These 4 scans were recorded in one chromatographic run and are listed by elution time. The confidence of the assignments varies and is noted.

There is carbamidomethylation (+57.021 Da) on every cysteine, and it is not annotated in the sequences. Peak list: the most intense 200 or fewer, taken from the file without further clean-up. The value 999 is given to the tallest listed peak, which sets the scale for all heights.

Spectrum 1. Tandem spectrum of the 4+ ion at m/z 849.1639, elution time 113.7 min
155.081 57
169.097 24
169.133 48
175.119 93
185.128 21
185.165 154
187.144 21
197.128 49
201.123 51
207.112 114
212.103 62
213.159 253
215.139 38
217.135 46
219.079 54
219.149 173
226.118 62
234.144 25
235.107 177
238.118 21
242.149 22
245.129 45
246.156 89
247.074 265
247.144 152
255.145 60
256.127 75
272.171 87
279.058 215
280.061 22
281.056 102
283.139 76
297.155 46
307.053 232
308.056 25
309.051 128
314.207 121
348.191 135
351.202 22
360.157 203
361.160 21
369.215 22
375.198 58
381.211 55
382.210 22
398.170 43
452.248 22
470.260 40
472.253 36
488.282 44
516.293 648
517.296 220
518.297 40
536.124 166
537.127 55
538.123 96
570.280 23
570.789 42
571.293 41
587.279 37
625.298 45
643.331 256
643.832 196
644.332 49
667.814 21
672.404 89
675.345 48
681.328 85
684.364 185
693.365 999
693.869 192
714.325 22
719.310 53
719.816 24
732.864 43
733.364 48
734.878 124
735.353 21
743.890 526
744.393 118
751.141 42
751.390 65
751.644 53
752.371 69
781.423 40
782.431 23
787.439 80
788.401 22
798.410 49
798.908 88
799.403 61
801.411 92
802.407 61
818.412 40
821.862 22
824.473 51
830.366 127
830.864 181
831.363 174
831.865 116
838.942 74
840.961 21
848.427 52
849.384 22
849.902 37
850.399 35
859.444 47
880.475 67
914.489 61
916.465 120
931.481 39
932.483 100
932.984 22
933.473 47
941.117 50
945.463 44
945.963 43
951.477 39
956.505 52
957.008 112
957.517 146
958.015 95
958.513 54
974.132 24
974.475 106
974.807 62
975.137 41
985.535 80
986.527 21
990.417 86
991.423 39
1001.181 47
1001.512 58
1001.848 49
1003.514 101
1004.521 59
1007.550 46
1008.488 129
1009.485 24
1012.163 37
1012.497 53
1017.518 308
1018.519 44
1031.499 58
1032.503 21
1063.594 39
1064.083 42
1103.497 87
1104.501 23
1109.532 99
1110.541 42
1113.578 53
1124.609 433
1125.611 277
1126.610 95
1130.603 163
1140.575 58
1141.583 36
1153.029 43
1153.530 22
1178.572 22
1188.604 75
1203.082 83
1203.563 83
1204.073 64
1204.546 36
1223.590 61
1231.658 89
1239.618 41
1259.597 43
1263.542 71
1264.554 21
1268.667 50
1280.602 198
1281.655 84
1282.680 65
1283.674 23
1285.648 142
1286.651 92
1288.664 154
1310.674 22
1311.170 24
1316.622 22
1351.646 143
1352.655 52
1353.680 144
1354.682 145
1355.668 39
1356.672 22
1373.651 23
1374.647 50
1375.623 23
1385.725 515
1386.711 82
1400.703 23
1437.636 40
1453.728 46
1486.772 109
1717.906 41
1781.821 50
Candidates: {"MDLLTVNDRPGQYPPSYYAAHASTLDPFPR isolated at M+1": "probable, 90%"}
Ions assigned: 175.119 y1, 272.171 y2, 516.293 y4, 932.483 y8, 1003.514 y9, 1140.575 y10, 570.789 y10^2, 945.463 y17^2, 974.132 y26^3, 247.074 b2, 360.157 b3, 752.371 b13^2, 974.475 b17^2, 255.145 y2-NH3, 1351.646 y24-H2O^2, 1316.622 b24-NH3^2, 219.079 a2, 361.160 b3 M+1, 517.296 y4 M+1, 518.297 y4 M+2, 571.293 y10^2 M+1, 945.963 y17^2 M+1, 1004.521 y9 M+1, 1141.583 y10 M+1

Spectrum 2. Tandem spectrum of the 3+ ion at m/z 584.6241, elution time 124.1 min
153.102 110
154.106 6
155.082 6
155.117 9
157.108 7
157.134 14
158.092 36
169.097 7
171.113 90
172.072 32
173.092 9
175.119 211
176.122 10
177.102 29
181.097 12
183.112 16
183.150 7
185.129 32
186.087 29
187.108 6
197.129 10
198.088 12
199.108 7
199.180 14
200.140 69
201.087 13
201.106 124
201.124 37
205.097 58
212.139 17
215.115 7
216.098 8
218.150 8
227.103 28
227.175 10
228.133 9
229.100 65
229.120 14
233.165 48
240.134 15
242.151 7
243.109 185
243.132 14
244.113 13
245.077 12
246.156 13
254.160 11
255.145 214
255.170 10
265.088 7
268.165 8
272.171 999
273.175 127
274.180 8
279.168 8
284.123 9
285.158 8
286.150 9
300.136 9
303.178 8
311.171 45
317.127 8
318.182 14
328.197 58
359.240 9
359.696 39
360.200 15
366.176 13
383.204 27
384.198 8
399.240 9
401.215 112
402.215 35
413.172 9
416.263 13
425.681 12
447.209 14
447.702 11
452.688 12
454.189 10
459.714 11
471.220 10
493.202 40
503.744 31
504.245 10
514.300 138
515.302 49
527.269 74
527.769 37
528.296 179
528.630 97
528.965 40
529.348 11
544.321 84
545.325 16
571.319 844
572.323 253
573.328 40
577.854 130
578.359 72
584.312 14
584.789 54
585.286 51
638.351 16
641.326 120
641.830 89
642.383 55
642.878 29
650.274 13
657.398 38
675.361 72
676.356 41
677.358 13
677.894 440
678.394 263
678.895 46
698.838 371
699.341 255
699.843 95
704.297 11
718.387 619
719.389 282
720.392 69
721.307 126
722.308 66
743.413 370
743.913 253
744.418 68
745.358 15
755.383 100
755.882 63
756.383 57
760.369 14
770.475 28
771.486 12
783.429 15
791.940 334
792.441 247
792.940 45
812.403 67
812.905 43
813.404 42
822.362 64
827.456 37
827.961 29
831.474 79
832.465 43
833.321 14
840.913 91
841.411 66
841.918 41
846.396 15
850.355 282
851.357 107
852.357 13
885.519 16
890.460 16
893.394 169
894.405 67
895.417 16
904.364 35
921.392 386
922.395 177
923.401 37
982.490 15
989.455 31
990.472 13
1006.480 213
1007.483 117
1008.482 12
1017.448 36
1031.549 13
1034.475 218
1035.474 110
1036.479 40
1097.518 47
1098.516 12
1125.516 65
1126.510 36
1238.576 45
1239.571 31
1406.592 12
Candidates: {"AGNIDLDEALFGLEPR, carrying a sodium ion in place of a proton (+21.982 Da) at an undetermined site": "probable, 90%"}
Ions assigned: 175.119 y1, 272.171 y2, 401.215 y3, 514.300 y4, 571.319 y5, 718.387 y6, 359.696 y6^2, 831.474 y7, 1031.549 y9, 641.326 y11^2, 698.838 y12^2, 755.383 y13^2, 812.403 y14^2, 840.913 y15^2, 243.109 b3, 471.220 b5, 721.307 b7, 850.355 b8, 921.392 b9, 1034.475 b10, 1238.576 b12, 157.108 y1-H2O, 158.092 y1-NH3, 254.160 y2-H2O, 255.145 y2-NH3, 383.204 y3-H2O, 454.189 b5-NH3, 833.321 b8-NH3, 904.364 b9-NH3, 1017.448 b10-NH3, 215.115 a3, 822.362 a8, 893.394 a9, 1006.480 a10, 157.134 int(AL-CO), 171.113 int(GL), 172.072 int(GN), 173.092 int(EA-CO), 177.102 int(FG-CO), 185.129 int(AL), 199.108 int(EP-CO), 200.140 int(NI-CO), 201.087 int(EA), 201.124 int(ID-CO), 205.097 int(FG), 227.103 int(EP), 228.133 int(NI), 229.120 int(ID), 243.132 int(LE), 285.158 int(GNI), 318.182 int(LFG), 176.122 y1 M+1, 244.113 b3 M+1, 273.175 y2 M+1, 274.180 y2 M+2, 360.200 y6^2 M+1, 402.215 y3 M+1, 515.302 y4 M+1, 572.323 y5 M+1, 573.328 y5 M+2, 641.830 y11^2 M+1, 699.341 y12^2 M+1, 699.843 y12^2 M+2, 719.389 y6 M+1, 720.392 y6 M+2, 722.308 b7 M+1, 755.882 y13^2 M+1, 756.383 y13^2 M+2, 812.905 y14^2 M+1, 813.404 y14^2 M+2, 841.411 y15^2 M+1, 841.918 y15^2 M+2, 851.357 b8 M+1, 852.357 b8 M+2, 894.405 a9 M+1, 922.395 b9 M+1, 923.401 b9 M+2, 1007.483 a10 M+1, 1008.482 a10 M+2, 1035.474 b10 M+1, 1036.479 b10 M+2, 1239.571 b12 M+1

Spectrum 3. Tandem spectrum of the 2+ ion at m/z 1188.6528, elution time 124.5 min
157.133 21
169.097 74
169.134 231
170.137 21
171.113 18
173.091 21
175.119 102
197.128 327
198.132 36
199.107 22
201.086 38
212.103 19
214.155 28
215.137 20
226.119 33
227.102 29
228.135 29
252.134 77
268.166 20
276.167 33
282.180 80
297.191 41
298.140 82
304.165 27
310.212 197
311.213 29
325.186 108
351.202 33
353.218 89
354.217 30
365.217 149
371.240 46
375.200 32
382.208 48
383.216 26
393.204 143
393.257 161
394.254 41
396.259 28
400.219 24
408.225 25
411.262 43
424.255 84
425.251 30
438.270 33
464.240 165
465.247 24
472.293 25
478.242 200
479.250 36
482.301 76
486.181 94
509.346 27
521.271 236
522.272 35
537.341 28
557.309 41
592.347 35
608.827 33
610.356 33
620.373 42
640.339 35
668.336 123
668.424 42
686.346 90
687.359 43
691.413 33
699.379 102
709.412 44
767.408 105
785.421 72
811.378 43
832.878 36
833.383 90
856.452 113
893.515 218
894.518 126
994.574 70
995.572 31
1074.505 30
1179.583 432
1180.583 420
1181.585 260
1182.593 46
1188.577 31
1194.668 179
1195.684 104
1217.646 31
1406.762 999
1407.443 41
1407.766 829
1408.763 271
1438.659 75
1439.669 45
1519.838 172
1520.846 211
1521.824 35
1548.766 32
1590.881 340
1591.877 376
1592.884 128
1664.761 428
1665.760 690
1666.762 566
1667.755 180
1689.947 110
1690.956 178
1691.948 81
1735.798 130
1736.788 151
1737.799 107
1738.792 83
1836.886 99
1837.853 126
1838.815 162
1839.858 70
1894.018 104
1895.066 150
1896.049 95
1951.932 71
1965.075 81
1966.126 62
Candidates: {"EPALAGFVALPDSLTPQPVTPVR isolated at M+1": "secure, 99%"}
Ions assigned: 175.119 y1, 371.240 y3, 472.293 y4, 893.515 y8, 994.574 y9, 1194.668 y11, 1406.762 y13, 1519.838 y14, 1590.881 y15, 1689.947 y16, 1894.018 y18, 1965.075 y19, 227.102 b2, 298.140 b3, 686.346 b7, 785.421 b8, 856.452 b9, 354.217 y3-NH3, 464.240 b5-H2O, 521.271 b6-H2O, 668.336 b7-H2O, 767.408 b8-H2O, 199.107 a2, 282.180 int(PAL), 304.165 int(GFV), 325.186 int(QPV), 353.218 int(PALA), 375.200 int(AGFV), 557.309 int(PALAGF), 465.247 b5-H2O M+1, 522.272 b6-H2O M+1, 894.518 y8 M+1, 995.572 y9 M+1, 1407.766 y13 M+1, 1408.763 y13 M+2, 1520.846 y14 M+1, 1591.877 y15 M+1, 1592.884 y15 M+2, 1690.956 y16 M+1, 1691.948 y16 M+2

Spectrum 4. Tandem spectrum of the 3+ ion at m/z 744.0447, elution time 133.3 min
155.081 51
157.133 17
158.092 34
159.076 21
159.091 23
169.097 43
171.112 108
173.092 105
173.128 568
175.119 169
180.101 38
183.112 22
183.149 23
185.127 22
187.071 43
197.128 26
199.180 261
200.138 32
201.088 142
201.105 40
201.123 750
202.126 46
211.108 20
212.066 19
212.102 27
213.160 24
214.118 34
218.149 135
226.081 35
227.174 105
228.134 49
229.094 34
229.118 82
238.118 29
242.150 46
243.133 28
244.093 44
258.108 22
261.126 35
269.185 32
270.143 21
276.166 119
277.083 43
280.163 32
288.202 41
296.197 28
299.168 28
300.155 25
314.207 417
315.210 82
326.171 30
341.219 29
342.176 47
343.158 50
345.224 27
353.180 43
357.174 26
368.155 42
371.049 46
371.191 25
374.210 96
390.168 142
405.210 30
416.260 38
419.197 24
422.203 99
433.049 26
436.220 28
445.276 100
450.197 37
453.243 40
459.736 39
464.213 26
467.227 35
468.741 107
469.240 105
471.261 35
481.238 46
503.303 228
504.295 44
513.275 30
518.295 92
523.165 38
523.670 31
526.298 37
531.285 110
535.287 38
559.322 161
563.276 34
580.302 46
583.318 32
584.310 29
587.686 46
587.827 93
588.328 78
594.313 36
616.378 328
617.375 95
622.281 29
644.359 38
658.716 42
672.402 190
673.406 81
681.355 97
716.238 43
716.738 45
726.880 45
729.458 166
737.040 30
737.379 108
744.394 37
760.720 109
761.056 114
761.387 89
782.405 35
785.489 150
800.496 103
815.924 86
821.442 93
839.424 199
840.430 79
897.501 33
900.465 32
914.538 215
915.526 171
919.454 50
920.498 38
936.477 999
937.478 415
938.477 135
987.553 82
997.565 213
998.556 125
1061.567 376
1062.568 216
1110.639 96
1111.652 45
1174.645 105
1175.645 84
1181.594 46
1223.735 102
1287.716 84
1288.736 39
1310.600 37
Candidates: {"VNVGN(-nh3)IIGAVENMPGTYLETR": "uncertain, 40%", "VN(-nh3)VGNIIGAVENMPGTYLETR": "outside chance, 25%"}
Localization is not certain.
Ions assigned, assuming the first: 175.119 y1, 276.166 y2, 405.210 y3, 518.295 y4, 681.355 y5, 782.405 y6, 839.424 y7, 936.477 y8, 468.741 y8^2, 1310.600 y11, 214.118 b2, 467.227 b5, 580.302 b6, 821.442 b9, 158.092 y1-NH3, 919.454 y8-NH3, 459.736 y8-H2O^2, 353.180 b4-NH3, 450.197 b5-NH3, 563.276 b6-NH3, 228.134 int(GAV), 242.150 int(IGA), 300.155 int(AVE), 341.219 int(IGAV), 343.158 int(VEN), 357.174 int(GAVE), 368.155 int(NVGN(-nh3)), 469.240 y8^2 M+1, 840.430 y7 M+1, 937.478 y8 M+1, 938.477 y8 M+2

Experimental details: Species in the dataset: Alteromonas macleodii and Ruegeria pomeroyi DSS-3. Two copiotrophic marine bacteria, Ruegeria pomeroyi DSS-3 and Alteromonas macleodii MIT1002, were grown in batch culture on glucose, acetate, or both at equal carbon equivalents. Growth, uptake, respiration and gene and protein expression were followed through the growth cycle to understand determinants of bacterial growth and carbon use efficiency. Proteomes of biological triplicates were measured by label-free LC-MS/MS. Sample details: strain: DSS-3; material: cells; medium: acetate. The proteins were cleaved with trypsin. The instrument used was Orbitrap Fusion.